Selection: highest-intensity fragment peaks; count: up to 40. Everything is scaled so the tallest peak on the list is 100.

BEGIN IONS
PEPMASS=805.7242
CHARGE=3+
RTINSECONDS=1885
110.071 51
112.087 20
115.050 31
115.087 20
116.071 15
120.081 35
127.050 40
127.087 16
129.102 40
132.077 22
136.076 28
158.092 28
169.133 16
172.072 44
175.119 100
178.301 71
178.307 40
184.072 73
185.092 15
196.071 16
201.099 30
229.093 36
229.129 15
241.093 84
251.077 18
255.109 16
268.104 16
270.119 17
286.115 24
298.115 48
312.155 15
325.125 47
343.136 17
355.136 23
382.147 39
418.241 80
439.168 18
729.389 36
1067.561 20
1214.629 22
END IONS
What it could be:
#1 GGGGGGGGGGGGGGGGASIFGAARPVDTAAR, probability 0.90
Modifications: none; Mass error: +3.0 ppm; Explained intensity: 50%; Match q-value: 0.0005; Precursor neutral mass: 2414.151 Da
Annotation: 112.087 Imm-R-NH3, 115.050 b2, 120.081 Imm-F, 158.092 y1-NH3, 172.072 b3, 175.119 y1, 201.099 a4, 229.093 b4, 229.129 y2-NH3, 268.104 b5-H2O, 286.115 b5, 312.155 internal PVD, 325.125 b6-H2O, 343.136 b6, 382.147 b7-H2O, 418.241 y4, 439.168 b8-H2O, 729.389 y7, 1067.561 y11-NH3, 1214.629 y12-NH3

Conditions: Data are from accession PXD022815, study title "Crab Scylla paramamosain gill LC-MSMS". organism=Scylla paramamosain. For digestion, trypsin was used. The spectra come from Orbitrap Fusion Lumos, and fragmentation was by HCD.